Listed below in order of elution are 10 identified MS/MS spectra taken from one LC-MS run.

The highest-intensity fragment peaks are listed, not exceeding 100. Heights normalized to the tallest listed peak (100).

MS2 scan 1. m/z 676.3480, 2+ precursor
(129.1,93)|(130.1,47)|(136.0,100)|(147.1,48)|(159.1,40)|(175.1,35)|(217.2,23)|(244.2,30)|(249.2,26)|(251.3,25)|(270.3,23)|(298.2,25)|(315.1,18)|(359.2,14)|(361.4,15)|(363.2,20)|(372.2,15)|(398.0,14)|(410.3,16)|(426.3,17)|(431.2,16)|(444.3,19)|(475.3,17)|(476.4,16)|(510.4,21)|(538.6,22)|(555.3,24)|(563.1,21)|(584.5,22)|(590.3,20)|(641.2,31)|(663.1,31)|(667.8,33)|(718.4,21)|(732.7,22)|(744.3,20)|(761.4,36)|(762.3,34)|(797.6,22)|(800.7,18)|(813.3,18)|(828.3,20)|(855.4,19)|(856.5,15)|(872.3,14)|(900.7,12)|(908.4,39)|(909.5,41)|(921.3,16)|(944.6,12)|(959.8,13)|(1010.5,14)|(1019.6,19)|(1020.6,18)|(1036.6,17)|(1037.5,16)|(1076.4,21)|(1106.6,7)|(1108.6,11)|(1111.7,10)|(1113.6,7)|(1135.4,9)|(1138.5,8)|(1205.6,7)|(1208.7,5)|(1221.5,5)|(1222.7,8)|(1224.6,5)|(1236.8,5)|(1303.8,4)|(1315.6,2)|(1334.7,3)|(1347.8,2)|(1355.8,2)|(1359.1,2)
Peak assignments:
129.1,y(1)-H2O
147.1,y(1)
908.4,y(8)
761.4,y(7)
298.2,b(3)-H2O
217.2,b(2)
563.1,a(5)
744.3,y(7)-NH3
1019.6,y(9)-NH3
444.3,b(4)
426.3,b(4)-H2O
475.3,y(4)
1036.6,y(9)
361.4,y(3)
1135.4,y(10)
1222.7,y(11)
1205.6,b(11)
Interpretation: ESVQFAQSNLTK - 99%

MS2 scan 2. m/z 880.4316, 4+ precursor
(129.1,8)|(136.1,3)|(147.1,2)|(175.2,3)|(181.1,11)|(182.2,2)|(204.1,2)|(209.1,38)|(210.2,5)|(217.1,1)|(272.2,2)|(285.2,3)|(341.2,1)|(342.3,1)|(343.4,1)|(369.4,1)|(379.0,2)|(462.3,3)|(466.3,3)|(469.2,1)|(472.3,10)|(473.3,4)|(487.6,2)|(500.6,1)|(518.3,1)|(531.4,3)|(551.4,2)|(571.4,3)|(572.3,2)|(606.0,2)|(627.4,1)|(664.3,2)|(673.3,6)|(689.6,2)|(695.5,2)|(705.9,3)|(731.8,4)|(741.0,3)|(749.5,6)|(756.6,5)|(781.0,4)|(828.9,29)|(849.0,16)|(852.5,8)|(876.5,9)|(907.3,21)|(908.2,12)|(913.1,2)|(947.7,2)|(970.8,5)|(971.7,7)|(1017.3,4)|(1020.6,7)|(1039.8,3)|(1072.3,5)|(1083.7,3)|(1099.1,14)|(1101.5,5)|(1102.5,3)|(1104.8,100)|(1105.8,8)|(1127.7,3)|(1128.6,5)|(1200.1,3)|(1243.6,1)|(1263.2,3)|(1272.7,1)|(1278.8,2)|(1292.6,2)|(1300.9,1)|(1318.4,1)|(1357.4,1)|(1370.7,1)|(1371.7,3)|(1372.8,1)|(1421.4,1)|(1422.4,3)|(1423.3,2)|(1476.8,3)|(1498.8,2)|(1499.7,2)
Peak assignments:
209.1,b(2)
907.3,y(17)(2+)
181.1,a(2)
472.3,y(4)
1020.6,y(19)(2+)
1101.5,y(10)
756.6,y(7)
473.3,y(4) M+1
571.4,y(5)
175.2,y(1)
1476.8,y(27)-H2O(2+)
1102.5,y(10) M+1
1083.7,y(10)-H2O
462.3,b(5)
531.4,b(6)-H2O
551.4,y(10)(2+)
Interpretation: HAPGVSKEDAEEQTVKPGPEEAMSEEGKVPLSR - 99%

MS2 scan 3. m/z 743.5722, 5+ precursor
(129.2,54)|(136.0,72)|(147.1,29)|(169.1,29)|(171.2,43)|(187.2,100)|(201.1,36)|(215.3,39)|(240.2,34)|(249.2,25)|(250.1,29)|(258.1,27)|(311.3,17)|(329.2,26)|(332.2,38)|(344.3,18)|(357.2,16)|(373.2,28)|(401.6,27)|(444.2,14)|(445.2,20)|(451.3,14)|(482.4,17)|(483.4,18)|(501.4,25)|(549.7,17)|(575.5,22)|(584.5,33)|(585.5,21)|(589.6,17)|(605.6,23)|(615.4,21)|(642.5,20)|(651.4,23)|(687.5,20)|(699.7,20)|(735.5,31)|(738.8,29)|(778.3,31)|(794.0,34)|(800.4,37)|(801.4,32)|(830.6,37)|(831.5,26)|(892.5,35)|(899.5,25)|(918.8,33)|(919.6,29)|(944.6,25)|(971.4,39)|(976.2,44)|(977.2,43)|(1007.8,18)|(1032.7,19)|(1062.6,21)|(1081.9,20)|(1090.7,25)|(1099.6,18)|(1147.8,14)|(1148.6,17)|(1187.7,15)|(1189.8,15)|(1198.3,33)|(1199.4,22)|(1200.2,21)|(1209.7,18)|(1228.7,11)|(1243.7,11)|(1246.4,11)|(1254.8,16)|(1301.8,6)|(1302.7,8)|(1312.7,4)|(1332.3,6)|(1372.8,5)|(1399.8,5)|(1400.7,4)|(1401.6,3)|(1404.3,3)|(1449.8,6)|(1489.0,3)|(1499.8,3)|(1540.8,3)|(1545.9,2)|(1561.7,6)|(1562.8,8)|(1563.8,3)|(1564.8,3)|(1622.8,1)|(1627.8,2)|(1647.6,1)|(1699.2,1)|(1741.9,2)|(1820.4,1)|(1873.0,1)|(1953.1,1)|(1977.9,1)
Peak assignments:
187.2,y(3)(2+)
136.0,immonium Y
129.2,y(1)-H2O
976.2,y(17)(2+)
830.6,b(8)
201.1,a(2)
794.0,y(14)(2+)
1198.3,y(21)(2+)
918.8,y(16)(2+)
147.1,y(1)
373.2,y(3)
258.1,y(2)-H2O
329.2,a(3)
1081.9,y(29)(3+) or y(19)-NH3(2+)
1032.7,y(18)(2+)
357.2,b(3)
1254.8,y(22)(2+)
1147.8,y(20)(2+)
444.2,y(4)
1302.7,b(12)-NH3
1404.3,b(25)(2+)
Interpretation: VEKDSTGLVNYLTDDLNSYTSPHEKKPHTAPEK - 99%

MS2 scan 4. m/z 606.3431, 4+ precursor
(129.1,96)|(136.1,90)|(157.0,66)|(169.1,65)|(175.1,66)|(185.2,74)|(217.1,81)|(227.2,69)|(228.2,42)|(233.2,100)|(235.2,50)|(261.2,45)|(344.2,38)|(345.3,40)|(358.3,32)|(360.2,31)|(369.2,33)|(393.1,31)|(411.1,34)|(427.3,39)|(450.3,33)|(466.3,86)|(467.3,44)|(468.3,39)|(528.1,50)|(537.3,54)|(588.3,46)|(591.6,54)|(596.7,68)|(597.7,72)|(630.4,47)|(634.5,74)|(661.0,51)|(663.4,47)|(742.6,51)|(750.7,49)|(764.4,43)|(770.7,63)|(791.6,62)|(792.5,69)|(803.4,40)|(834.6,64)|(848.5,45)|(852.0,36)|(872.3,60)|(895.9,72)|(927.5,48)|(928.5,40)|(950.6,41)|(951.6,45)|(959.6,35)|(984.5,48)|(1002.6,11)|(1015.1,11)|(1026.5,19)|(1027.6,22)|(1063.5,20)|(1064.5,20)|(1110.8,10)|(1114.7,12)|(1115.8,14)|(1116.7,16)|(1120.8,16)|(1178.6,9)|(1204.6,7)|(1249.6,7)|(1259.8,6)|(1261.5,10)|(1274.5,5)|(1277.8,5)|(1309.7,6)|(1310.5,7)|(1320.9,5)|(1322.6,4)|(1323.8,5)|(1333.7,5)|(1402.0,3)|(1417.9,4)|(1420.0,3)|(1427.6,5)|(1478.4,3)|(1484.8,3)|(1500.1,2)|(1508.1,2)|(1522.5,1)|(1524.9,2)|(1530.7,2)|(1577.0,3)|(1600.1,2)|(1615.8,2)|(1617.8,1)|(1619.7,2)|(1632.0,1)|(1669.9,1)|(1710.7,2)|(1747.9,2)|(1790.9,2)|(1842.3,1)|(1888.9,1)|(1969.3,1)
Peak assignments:
233.2,a(2)
136.1,immonium Y
466.3,y(4)
185.2,y(3)(2+)
596.7,y(11)(2+)
175.1,y(1)
157.0,y(1)-H2O
834.6,y(15)(2+)
661.0,y(12)(2+)
742.6,y(13)(2+)
261.2,b(2)
950.6,y(8)
369.2,y(3)
1027.6,b(19)(2+)
1063.5,y(9)
1120.8,y(10)
1115.8,b(21)-H2O(2+)
1320.9,y(12)
Interpretation: FINPAIVSPYEAGILDKKPPPR - 99%

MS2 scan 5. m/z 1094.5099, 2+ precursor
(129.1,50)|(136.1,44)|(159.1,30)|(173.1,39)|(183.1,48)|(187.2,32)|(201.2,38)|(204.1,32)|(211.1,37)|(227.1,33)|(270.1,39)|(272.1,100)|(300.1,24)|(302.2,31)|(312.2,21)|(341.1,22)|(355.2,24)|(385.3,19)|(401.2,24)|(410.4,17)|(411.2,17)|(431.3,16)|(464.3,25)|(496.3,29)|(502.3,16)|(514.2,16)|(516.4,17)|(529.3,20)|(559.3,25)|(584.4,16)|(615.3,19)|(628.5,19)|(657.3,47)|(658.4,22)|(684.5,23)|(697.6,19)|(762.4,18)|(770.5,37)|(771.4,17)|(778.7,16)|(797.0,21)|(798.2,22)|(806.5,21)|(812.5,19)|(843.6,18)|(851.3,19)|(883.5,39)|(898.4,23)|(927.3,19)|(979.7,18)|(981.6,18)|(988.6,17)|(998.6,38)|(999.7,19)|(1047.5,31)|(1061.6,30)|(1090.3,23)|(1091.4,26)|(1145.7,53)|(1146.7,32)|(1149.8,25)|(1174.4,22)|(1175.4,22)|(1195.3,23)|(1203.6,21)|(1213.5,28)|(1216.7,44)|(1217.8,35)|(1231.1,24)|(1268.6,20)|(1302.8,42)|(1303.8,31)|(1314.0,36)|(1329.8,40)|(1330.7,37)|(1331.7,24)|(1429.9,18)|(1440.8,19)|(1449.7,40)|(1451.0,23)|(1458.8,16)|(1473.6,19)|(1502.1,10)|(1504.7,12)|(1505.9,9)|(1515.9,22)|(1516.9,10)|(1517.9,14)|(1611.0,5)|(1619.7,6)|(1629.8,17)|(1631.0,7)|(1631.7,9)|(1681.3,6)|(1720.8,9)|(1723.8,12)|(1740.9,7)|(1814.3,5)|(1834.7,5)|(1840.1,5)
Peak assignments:
272.1,y(2)
1145.7,y(9)
657.3,y(5)
1216.7,y(10)
1329.8,y(11)
883.5,y(7)
998.6,y(8)
770.5,y(6)
1330.7,y(11) M+1
1217.8,y(10) M+1
187.2,b(2)
1146.7,y(9) M+1
302.2,b(3)
159.1,a(2)
559.3,b(6)
401.2,y(3)
1515.9,y(13)
658.4,y(5) M+1
529.3,y(4)
851.3,y(15)(2+)
999.7,y(8) M+1
1440.8,y(12)-H2O
981.6,y(8)-NH3
1629.8,y(14)
771.4,y(6) M+1
431.3,b(4)
1458.8,y(12)
1516.9,y(13) M+1
1631.0,y(14) M+1
1740.9,y(16)-NH3
Interpretation: DADEGANGELAFDLLQQEPR - 99%

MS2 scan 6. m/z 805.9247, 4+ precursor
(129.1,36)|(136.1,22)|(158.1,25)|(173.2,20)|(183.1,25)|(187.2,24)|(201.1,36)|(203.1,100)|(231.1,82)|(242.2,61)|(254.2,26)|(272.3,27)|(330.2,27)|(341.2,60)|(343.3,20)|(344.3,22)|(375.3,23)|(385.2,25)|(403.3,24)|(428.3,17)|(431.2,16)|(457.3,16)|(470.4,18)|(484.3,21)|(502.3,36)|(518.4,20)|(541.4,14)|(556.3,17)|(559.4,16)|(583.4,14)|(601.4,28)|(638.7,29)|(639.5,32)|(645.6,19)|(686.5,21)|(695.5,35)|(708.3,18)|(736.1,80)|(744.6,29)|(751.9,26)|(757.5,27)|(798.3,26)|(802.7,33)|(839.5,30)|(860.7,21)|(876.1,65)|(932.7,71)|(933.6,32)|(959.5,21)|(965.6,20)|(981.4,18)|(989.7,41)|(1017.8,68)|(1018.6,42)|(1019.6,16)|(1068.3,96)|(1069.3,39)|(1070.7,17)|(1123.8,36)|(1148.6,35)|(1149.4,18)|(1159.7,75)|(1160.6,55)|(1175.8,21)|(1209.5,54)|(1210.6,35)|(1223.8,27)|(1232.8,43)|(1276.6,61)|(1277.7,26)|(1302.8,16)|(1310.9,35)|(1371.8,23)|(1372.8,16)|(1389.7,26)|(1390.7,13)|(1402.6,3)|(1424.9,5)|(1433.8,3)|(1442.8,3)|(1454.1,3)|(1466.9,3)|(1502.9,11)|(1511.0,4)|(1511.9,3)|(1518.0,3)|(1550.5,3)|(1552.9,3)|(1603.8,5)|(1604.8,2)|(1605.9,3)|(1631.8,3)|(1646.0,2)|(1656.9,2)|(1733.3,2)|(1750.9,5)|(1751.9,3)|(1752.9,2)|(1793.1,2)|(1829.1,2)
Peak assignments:
203.1,a(2)
1068.3,y(20)(2+)
231.1,b(2)
736.1,b(15)(2+)
932.7,y(17)(2+)
1017.8,y(19)(2+)
876.1,y(16)(2+)
1276.6,y(12)
1232.8,y(23)(2+)
502.3,b(5)
129.1,y(1)-H2O
695.5,y(13)(2+)
1310.9,y(25)(2+)
1148.6,y(10)
802.7,y(15)(2+)
601.4,b(6)
330.2,b(3)
757.5,b(8)
751.9,y(14)(2+)
1277.7,y(12) M+1
1389.7,y(13)
403.3,a(4)
1371.8,y(13)-H2O
1175.8,y(22)(2+)
484.3,b(5)-H2O
518.4,y(4)
1149.4,y(10) M+1
1372.8,y(13)-H2O M+1
431.2,b(4)
583.4,b(6)-H2O
1390.7,y(13) M+1
1502.9,y(14)
1750.9,y(16)
1603.8,y(15)
1751.9,y(16) M+1
1604.8,y(15) M+1
Interpretation: MVVTAVGVNSQTGIIFTLLGAGGEEEEKKDK - 99%

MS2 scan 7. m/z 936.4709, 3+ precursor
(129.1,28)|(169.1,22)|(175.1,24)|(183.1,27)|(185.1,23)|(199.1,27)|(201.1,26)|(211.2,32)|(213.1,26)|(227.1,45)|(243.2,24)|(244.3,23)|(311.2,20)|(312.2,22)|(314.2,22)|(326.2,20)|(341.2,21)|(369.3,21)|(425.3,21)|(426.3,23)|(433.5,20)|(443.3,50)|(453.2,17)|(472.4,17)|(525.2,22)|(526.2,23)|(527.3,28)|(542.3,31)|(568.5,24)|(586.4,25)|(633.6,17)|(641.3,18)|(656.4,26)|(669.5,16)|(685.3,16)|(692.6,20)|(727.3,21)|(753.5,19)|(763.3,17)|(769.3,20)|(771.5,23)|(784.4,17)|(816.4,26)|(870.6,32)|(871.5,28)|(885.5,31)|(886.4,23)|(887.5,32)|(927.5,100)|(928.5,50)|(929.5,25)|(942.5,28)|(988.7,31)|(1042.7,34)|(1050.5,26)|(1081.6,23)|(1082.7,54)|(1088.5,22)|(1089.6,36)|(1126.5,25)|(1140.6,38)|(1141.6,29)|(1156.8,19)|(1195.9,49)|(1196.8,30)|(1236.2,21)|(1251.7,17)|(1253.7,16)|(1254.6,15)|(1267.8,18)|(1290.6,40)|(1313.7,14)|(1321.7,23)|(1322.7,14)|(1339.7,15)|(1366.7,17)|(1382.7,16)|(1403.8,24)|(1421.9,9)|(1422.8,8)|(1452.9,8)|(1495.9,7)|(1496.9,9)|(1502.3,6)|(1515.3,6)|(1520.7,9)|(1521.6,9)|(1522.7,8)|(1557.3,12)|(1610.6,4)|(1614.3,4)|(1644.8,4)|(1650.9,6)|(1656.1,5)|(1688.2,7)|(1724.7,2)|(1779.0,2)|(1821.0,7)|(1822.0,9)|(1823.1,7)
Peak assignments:
927.5,y(8)
928.5,y(8) M+1
443.3,b(5)
227.1,b(2)-NH3
1140.6,y(10)
870.6,y(7)
542.3,b(6)
1141.6,y(10) M+1
586.4,y(4)
175.1,y(1)
426.3,b(5)-NH3
425.3,b(5)-H2O
753.5,b(8)
685.3,y(5)
1382.7,y(12)
1253.7,y(11)
1254.6,y(11) M+1
1822.0,y(16) M+1
1495.9,y(13)
1821.0,y(16)
1650.9,b(16)-NH3
Interpretation: DQGAAVPNSFPEVIELNVGGQVYFTR - 99%

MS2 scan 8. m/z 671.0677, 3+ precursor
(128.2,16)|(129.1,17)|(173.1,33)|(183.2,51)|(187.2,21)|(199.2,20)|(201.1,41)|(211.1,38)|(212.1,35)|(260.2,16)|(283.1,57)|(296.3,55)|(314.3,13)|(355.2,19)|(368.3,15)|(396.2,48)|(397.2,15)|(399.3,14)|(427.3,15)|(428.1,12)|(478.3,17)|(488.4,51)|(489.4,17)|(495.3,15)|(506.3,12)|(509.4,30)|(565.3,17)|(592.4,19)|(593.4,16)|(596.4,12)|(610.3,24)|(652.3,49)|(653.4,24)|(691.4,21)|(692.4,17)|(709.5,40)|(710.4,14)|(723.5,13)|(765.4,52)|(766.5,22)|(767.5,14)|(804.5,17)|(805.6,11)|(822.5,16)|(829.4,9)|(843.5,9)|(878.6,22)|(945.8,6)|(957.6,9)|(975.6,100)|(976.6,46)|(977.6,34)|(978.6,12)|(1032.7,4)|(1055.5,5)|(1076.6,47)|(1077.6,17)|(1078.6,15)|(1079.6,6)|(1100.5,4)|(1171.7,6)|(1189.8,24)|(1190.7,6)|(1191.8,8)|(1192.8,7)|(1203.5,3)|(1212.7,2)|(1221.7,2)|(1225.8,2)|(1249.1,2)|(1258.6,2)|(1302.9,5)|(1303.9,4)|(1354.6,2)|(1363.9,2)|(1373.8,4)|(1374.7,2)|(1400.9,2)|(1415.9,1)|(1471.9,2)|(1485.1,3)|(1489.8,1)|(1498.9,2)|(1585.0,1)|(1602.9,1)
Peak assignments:
975.6,y(9)
283.1,y(5)(2+)
296.3,b(3)-H2O
765.4,y(7)
488.4,y(9)(2+)
183.2,b(2)-H2O
652.3,y(6)
1076.6,y(10)
976.6,y(9) M+1
201.1,b(2)
709.5,b(7)
173.1,a(2)
653.4,y(6) M+1
1189.8,y(11)
878.6,y(8)
766.5,y(7) M+1
691.4,b(7)-H2O
355.2,b(7)(2+)
565.3,y(5)
478.3,y(4)
804.5,b(8)-H2O
1077.6,y(10) M+1
129.1,y(1)-H2O
260.2,y(2)
822.5,b(8)
427.3,b(4)
399.3,a(4)
710.4,b(7) M+1
314.3,b(3)
506.3,b(5)-H2O
805.6,b(8)-H2O M+1
957.6,y(9)-H2O
1190.7,y(11) M+1
1171.7,y(11)-H2O
1302.9,y(12)
1373.8,y(13)
1303.9,y(12) M+1
1374.7,y(13) M+1
1585.0,y(15)
Interpretation: VTILPNALITPLISSSMIK - 99%

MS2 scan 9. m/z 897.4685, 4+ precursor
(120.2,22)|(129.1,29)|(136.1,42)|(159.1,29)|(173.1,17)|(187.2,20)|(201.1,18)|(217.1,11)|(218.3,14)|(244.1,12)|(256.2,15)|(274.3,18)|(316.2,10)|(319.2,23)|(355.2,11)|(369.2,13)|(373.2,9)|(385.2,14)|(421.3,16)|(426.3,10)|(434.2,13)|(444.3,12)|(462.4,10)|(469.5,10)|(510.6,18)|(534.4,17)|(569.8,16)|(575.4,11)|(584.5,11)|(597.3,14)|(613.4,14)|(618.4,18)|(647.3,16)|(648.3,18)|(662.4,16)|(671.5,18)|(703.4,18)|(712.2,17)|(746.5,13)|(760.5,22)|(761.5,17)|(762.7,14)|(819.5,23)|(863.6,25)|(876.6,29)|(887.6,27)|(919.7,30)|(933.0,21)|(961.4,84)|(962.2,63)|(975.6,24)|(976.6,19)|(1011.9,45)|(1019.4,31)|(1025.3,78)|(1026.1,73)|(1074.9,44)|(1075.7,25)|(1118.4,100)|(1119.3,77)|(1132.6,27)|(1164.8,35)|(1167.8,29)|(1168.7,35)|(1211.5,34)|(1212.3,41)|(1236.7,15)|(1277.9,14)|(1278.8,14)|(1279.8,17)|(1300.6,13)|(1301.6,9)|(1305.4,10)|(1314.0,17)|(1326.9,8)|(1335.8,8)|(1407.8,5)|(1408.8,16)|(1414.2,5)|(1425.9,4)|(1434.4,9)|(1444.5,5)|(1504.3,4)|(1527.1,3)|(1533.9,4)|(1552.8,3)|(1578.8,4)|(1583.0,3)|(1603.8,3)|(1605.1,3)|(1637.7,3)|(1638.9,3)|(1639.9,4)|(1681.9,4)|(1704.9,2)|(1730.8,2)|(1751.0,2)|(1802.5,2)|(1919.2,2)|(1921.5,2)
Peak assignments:
1118.4,y(20)(2+)
961.4,y(17)(2+)
1025.3,y(18)(2+)
1074.9,y(19)(2+)
136.1,immonium Y
1211.5,y(22)(2+)
1019.4,b(10)
1167.8,y(21)(2+)
129.1,y(1)-H2O
975.6,b(19)(2+)
819.5,y(14)(2+)
319.2,y(3)
120.2,immonium F
510.6,b(10)(2+)
201.1,y(2)-NH3
671.5,b(7)
1408.8,b(26)-H2O(2+)
597.3,y(5)
218.3,y(2)
434.2,y(4)
355.2,b(4)-H2O
373.2,b(4)
1638.9,a(16)
1637.7,y(14)
1751.0,y(15)
Interpretation: SDGLKGLYQGFSVSVQGIIIYRAAYFGVYDTAK - 99%

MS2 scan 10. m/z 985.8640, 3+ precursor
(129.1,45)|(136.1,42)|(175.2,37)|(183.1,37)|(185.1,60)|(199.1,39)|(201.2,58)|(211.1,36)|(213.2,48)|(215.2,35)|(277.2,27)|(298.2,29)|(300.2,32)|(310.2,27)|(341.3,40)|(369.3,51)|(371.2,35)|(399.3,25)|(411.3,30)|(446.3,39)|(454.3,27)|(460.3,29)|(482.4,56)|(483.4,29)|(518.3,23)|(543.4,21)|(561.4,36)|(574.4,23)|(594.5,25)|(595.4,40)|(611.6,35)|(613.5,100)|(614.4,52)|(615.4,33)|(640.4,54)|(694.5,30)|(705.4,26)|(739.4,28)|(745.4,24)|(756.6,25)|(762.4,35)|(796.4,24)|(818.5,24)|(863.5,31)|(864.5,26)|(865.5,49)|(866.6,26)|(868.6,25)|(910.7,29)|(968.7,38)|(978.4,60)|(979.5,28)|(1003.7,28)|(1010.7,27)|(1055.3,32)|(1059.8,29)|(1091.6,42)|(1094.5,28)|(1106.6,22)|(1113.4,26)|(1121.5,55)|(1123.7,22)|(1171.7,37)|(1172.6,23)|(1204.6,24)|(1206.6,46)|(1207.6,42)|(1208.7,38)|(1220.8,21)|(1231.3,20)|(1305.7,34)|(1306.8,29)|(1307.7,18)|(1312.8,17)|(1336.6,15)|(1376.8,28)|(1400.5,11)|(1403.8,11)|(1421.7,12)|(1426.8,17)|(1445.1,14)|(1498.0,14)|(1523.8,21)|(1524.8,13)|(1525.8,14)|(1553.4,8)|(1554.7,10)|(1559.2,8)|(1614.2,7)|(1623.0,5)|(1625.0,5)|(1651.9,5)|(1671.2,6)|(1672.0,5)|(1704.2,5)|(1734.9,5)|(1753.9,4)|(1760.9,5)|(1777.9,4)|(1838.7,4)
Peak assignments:
185.1,a(2)
978.4,y(9)
213.2,b(2)
1206.6,y(11)
129.1,y(1)-H2O
1091.6,y(10)
1207.6,y(11) M+1
762.4,y(7)
1305.7,y(12)
863.5,y(8)
694.5,b(7)
460.3,y(4)
1306.8,y(12) M+1
1376.8,y(13)
979.5,y(9) M+1
310.2,b(3)
705.4,y(6)
745.4,y(7)-NH3
1204.6,b(13)
574.4,y(5)
1523.8,y(14)
1524.8,y(14) M+1
1421.7,y(28)(2+)
1734.9,y(16)-NH3
1623.0,y(15)
Interpretation: LVPLSAIPGSVVAEVFAVDIDTGMNAELK - 99%

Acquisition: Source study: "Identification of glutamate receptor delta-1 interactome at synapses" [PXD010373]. The sample was obtained from Mus musculus. The study maps proteins that bind the glutamate receptor delta-1 (GluD1) at developing synapses, to explain how it organises inhibitory synapses. GluD1 was immunoprecipitated from synaptic membrane fractions of postnatal day 15 mouse brains in three independent replicates, each compared with a control pull-down using total rabbit IgG. Recorded for this sample: strain: Swiss; material: brain synaptic membrane fraction; time: postnatal day 15; extract: immunoprecipitation, on-bead tryptic digest. Digested with trypsin. Setup: Orbitrap Fusion Lumos, HCD. Expect fragment mass errors of up to 0.5 m/z.